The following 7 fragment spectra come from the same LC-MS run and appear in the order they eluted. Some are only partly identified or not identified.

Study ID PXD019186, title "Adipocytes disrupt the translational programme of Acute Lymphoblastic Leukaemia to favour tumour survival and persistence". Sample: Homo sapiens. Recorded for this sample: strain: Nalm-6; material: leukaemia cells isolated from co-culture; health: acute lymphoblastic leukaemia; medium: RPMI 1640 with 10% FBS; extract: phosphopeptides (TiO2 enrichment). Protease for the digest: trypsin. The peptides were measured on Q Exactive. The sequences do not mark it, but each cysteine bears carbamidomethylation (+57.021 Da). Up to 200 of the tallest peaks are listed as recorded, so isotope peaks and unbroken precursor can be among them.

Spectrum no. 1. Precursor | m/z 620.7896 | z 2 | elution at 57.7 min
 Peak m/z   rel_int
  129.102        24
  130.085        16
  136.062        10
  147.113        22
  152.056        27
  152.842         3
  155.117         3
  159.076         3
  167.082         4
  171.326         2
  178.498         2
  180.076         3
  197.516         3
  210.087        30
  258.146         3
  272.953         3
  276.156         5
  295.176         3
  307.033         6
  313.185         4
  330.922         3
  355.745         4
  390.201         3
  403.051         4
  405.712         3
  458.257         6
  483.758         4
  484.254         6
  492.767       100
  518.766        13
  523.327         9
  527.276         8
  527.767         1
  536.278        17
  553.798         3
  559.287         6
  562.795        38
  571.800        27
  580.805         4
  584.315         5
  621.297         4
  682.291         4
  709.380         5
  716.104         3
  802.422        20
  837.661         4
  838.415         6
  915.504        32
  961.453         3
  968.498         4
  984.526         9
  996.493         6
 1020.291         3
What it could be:
1) ASS(ph)LSRPWEK | confident, 99%
Matched intensity: 57%
Identified fragments:
492.767: y8-H3PO4²⁺
915.504: y7
571.800: prec-H3PO4²⁺
129.102: y1-H2O
147.113: y1
802.422: y6
536.278: y9-H3PO4²⁺
130.085: y1-NH3
984.526: y8-H3PO4
527.276: internal SRPW
559.287: y4
996.493: b9-H3PO4
458.257: y7²⁺
276.156: y2
584.315: b6-H3PO4
682.291: b6
258.146: y2-H2O
159.076: b2

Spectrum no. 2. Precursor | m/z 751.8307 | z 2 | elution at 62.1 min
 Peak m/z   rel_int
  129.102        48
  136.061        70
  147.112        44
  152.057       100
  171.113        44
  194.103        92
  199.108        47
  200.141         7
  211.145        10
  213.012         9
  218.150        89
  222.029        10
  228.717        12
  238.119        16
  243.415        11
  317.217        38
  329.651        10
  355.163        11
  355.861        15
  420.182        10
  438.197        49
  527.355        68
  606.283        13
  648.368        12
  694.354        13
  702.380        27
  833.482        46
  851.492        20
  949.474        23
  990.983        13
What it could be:
1) TPTSS(ph)PASS(ph)PLVAK | unlikely, 35%
2) TPTS(ph)SPASS(ph)PLVAK | unlikely, 30%
3) TPT(ph)SSPASS(ph)PLVAK | unlikely, 25%
4) T(ph)PTSSPASS(ph)PLVAK | unlikely, 5%
Identified fragments, taking the likeliest candidate:
218.150: y2
527.355: y5
129.102: y1-H2O
199.108: b2
171.113: a2
147.112: y1
317.217: y3
949.474: y9
851.492: y9-H3PO4
694.354: y6
200.141: y2-H2O

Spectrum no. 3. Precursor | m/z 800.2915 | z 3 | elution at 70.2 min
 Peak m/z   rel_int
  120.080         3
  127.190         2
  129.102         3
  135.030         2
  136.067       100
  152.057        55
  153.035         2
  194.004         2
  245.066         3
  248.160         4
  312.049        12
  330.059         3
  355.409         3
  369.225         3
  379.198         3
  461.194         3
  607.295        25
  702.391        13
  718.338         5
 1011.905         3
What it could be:
1) YGGDS(ph)DHPSDGETS(ph)VQPMMTK | unlikely, 15%
2) YGGDS(ph)DHPS(ph)DGETSVQPMMTK | unlikely, 10%
3) YGGDSDHPS(ph)DGETS(ph)VQPMMTK | unlikely, 10%
4) YGGDS(ph)DHPSDGET(ph)SVQPMMTK | unlikely, 10%
Identified fragments, taking the likeliest candidate:
607.295: y5
718.338: y6-NH3
248.160: y2
129.102: y1-H2O
379.198: y3

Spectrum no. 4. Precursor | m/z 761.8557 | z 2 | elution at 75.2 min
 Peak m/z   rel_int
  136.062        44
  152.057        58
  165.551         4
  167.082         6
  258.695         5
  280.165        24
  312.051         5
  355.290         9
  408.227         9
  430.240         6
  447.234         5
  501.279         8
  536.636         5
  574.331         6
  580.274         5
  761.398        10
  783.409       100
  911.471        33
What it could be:
1) SFS(ph)PLQPGQAPTGR | likely, 70%
2) S(ph)FSPLQPGQAPTGR | unlikely, 20%
Identified fragments, taking the likeliest candidate:
783.409: y8
911.471: y9
501.279: y5
430.240: y4
447.234: y9-H2O²⁺

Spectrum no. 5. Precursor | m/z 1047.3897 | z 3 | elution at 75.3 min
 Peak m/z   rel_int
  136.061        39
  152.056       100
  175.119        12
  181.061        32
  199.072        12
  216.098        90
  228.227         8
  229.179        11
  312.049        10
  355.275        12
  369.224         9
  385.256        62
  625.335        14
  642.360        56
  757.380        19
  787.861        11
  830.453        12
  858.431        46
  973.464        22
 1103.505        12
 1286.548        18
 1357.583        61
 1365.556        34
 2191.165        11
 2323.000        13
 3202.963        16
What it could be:
1) SQS(ph)DLDDQHDYDSVAS(ph)DEDTDQEPLR | possible, 50%
2) SQSDLDDQHDYDS(ph)VAS(ph)DEDTDQEPLR | unlikely, 20%
3) SQSDLDDQHDY(ph)DSVAS(ph)DEDTDQEPLR | unlikely, 15%
Identified fragments, taking the likeliest candidate:
216.098: b2
385.256: y3
1357.583: y12-H3PO4
642.360: y5
858.431: y7
973.464: y8
757.380: y6
1286.548: y11-H3PO4
625.335: y5-NH3
175.119: y1
199.072: b2-NH3

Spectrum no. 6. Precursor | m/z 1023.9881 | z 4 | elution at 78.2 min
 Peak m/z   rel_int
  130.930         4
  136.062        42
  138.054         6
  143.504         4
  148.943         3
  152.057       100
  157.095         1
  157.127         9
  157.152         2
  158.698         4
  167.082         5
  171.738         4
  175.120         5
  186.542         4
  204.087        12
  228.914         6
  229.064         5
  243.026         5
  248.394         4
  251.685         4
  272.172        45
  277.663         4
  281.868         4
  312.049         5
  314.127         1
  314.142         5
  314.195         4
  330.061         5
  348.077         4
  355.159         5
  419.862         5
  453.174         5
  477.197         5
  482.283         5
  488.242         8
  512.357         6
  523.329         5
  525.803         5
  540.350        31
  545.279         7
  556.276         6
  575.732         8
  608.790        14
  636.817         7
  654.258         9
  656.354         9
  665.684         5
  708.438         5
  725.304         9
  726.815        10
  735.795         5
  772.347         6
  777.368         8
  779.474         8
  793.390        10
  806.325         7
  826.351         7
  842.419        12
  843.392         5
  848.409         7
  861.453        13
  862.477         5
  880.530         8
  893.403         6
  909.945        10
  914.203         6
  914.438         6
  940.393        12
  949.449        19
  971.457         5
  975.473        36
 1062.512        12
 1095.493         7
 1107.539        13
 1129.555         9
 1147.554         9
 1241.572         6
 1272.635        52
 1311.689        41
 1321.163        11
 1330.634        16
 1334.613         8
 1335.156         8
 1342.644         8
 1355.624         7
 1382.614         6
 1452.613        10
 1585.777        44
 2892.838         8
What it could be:
1) KLNLAPAATTSNEPSGNNPPTHLSLDPTNAENTASQS(ph)PR | likely, 75%
2) KLNLAPAATTSNEPSGNNPPTHLSLDPTNAENTAS(ph)QSPR | unlikely, 15%
Identified fragments, taking the likeliest candidate:
272.172: y2
1311.689: b13
540.350: b5
940.393: y8
842.419: y8-H3PO4
1321.163: b26²⁺
1452.613: y13
726.815: y13²⁺
654.258: y5
656.354: b13²⁺
725.304: y6
1334.613: y25-NH3²⁺
1342.644: y26-H3PO4²⁺
880.530: b9
779.474: b8
826.351: y7
556.276: y5-H3PO4
1382.614: y26-H2O²⁺
512.357: a5
971.457: y9-H3PO4
482.283: b10-H2O²⁺
708.438: b7
523.329: b5-NH3
525.803: b11-H2O²⁺
175.120: y1

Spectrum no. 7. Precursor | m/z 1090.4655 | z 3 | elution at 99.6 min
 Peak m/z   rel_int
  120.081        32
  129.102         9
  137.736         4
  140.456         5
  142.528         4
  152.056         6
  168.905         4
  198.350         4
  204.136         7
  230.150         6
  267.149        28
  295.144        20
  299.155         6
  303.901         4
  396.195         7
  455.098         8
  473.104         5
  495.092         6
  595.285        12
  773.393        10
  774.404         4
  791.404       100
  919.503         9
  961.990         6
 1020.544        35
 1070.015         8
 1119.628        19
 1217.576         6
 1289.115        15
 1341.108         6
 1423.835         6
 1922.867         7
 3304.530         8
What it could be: not identified